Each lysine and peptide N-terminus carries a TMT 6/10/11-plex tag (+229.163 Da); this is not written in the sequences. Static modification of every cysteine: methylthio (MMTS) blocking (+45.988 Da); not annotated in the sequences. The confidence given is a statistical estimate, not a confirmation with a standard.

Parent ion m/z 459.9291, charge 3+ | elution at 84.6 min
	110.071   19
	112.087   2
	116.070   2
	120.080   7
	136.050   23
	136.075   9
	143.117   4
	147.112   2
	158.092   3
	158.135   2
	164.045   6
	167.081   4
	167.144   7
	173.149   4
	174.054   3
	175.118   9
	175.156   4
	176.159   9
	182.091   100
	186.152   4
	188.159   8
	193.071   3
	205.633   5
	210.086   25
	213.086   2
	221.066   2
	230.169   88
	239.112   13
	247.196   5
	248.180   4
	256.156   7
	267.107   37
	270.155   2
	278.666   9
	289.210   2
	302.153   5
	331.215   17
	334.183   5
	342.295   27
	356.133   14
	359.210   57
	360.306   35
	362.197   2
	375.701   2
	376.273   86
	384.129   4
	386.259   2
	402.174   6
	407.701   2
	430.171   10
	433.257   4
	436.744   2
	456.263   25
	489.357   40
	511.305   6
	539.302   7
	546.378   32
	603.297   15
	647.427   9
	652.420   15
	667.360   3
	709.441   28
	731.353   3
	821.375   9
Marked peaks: tag ion (230.169) | a1 (331.215) | b1 (359.210) | y1 (376.273) | b2 (456.263) | y2 (489.357) | b3-CH4SO (539.302) | y3 (546.378) | b3 (603.297) | y4 (647.427) | b4-CH4SO (667.360) | b4 (731.353)
Candidate sequences:
  EPM[Oxidation]QTGIK, medium
  EPM[Oxidation]QTGLK, very low
Leucine and isoleucine cannot be told apart here.
Precursor neutral mass: 1376.765 Da

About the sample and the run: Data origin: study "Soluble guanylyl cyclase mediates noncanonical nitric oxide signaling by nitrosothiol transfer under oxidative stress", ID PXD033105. The study's record names Mus musculus and Rattus norvegicus. Digestion protease: trypsin. The instrument was Q Exactive HF.